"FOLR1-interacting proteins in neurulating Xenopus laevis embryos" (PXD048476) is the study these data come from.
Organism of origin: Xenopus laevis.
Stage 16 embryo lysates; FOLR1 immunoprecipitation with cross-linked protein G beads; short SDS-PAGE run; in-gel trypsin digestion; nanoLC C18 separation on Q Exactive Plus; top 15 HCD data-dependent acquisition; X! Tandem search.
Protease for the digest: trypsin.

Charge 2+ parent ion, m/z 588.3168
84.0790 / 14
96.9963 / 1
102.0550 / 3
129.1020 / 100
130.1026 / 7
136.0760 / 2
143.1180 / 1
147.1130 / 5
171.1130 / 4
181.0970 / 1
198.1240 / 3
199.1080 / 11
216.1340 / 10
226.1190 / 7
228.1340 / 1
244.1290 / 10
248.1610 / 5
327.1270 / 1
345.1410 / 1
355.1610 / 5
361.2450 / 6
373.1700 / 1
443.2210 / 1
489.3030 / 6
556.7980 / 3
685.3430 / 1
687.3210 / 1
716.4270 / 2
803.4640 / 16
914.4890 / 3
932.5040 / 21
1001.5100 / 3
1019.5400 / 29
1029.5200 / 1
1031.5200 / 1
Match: [+57.0215]-VSESQVQLTK
Estimated confidence: 75%
Identified fragments: 102.0550 = Imm-E | 129.1020 = a1 | 147.1130 = y1 | 216.1340 = a2 | 226.1190 = b2-H2O | 228.1340 = internal QV | 244.1290 = b2 | 248.1610 = y2 | 327.1270 = internal ESQ-H2O | 345.1410 = internal ESQ | 355.1610 = b3-H2O | 361.2450 = y3 | 373.1700 = b3 | 443.2210 = internal SQVQ | 489.3030 = y4 | 687.3210 = b6 | 716.4270 = y6 | 803.4640 = y7 | 914.4890 = y8-H2O | 932.5040 = y8 | 1019.5400 = y9 | 1029.5200 = b9